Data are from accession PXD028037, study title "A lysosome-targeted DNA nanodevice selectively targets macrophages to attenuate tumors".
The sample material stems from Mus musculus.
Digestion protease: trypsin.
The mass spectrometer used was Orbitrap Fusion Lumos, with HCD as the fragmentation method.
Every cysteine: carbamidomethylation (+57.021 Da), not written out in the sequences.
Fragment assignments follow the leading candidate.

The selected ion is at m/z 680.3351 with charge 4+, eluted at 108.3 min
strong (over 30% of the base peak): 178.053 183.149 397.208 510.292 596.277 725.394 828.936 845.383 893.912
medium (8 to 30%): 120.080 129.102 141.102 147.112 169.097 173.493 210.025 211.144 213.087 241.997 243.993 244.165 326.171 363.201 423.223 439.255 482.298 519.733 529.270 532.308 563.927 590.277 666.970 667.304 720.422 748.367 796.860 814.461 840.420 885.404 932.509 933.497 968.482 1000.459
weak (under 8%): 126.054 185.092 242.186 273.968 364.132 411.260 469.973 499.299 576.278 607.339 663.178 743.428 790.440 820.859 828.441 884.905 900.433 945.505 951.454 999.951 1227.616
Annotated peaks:
893.912	y15++
596.277	y15+++
845.383	y14++
397.208	b4
510.292	b5
183.149	int PL-CO
129.102	y1-H2O
796.860	y13++
326.171	int PLD
563.927	y14+++
482.298	a5
211.144	int PL
213.087	int PD
439.255	int PLDI
932.509	b9
667.304	y17+++ M+1
169.097	b2
1000.459	y17++ M+1
423.223	int PIPD
885.404	y15-NH3++
666.970	y17+++
141.102	a2
720.422	b7
147.112	y1
532.308	y4
884.905	y15-H2O++
999.951	y17++
607.339	b6
185.092	int PD-CO
Best match: APLDIPIPDPPPKDDEMETDKQEK
Certainty: good, 90%
Elemental formula: C118H188N28O43S | Theoretical neutral mass: 2717.3106 Da | Mass error: +0.3 ppm | Matched intensity: 59% | Bond coverage: 10 of 23 | Protein: Proteasome activator complex subunit 2 (Psme2, P97372) | Organism: Mus musculus | Measured neutral mass: 2717.311 Da